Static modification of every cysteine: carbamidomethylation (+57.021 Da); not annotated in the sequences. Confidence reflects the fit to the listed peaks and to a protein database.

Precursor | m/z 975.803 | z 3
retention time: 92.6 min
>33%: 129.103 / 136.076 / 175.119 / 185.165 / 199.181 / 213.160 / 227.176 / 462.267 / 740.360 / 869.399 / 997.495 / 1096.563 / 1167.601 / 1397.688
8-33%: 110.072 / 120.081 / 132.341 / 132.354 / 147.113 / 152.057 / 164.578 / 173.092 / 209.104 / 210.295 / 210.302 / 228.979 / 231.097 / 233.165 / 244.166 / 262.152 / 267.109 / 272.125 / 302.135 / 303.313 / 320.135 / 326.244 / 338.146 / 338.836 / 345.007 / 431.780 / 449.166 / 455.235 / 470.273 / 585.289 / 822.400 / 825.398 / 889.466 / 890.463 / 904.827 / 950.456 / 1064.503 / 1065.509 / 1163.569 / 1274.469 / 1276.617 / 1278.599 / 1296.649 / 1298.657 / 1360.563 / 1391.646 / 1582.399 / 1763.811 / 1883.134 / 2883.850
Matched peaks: [(175.119, "y1"), (262.152, "y2"), (462.267, "y4"), (740.360, "y6"), (869.399, "y7"), (997.495, "y8"), (1096.563, "y9"), (1167.601, "y10"), (1296.649, "y11"), (1397.688, "y12"), (227.176, "b2"), (822.400, "b7"), (950.456, "b8"), (1064.503, "b9"), (1163.569, "b10"), (1278.599, "b11"), (199.181, "a2"), (209.104, "int AH"), (231.097, "int TE"), (267.109, "int HE"), (302.135, "int VDS"), (320.135, "int EAH-18"), (338.146, "int EAH"), (110.072, "immonium H"), (136.076, "immonium Y"), (1065.509, "b9 13C")]
Proposed sequence: LLEAHEEQNVDSYTEAVKEYDSISR
ID confidence: near certain
Runners-up: none in contention
Theoretical neutral mass: 2924.3676 Da
Backbone bonds with an ion: 16 of 24
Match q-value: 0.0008
Measured neutral mass: 2924.387 Da
Order taken from the database: E3-E7, S12-Y13, Y20-D21, S22-I23

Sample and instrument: Organism of origin: Mus musculus. Conditions of this sample: strain: C57BL/6J; material: isolated lung alveolar type 2 cells; genotype: Sftpc I73T knock-in with Emc3 deletion in AT2 cells (I73T/CreERT;Emc3 flox/flox). Digestion of the proteins employed trypsin. Fragmentation by HCD; spectra measured on Q Exactive HF.